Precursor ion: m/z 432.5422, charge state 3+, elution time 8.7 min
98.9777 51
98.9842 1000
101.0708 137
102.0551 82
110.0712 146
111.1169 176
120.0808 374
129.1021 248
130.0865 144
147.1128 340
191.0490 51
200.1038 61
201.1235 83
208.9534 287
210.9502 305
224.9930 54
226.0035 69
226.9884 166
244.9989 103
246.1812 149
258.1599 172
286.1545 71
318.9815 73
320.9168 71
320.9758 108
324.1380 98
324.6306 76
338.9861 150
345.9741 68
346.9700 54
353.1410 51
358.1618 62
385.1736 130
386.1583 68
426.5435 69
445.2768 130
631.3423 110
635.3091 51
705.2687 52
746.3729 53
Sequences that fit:
  QHHFDGEAQVK (0.99)
Monoisotopic mass: 1294.6054 Da; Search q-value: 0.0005; Neutral mass: 1294.605 Da
Annotated peaks: F immonium 120.0808 | y1 147.1128 | y1-H2O 129.1021 | y2 246.1812 | H immonium 110.0712 | y1-NH3 130.0865 | a1 101.0708 | y4 445.2768 | b3-H2O 385.1736 | y6 631.3423 | b5-H2O^2 324.1380 | E immonium 102.0551 | b5-NH3^2 324.6306 | precursor-H2O^3 426.5435 | b3-NH3 386.1583 | y7 746.3729 | b6-NH3 705.2687 | b6-NH3^2 353.1410

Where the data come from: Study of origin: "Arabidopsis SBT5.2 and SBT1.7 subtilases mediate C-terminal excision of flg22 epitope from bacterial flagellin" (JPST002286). The study sought Arabidopsis apoplastic proteases that cleave bacterial flagellin at the C-terminus of the flg22 epitope. Proteins secreted into submerged culture medium were separated by native two-dimensional electrophoresis, active gel pieces were found with a fluorescence-quenching substrate and identified by in-gel digestion proteomics. Flagellin digests made with medium from wild-type and subtilase mutant plants were compared, and the leaf apoplast proteome was compared with the submerged culture medium proteome. Apoplastic fluid or o-chlorophenol-extracted culture medium proteins (or gel pieces) reduced with TCEP, alkylated, Lys-C/trypsin digested, C18 desalted; flagellin digests extracted without trypsin. Nano-LC C18, Q Exactive DDA, HCD top10. Sample details: organism: Arabidopsis thaliana; strain: Columbia; material: native 2D gel piece of submerged culture medium; genotype: wild type; medium: B5 liquid medium with 1% sucrose; extract: in-gel Lys-C/trypsin digest; in-gel activity: highest active spot. Enzyme: trypsin. The spectra come from Q Exactive, and fragmentation was by HCD.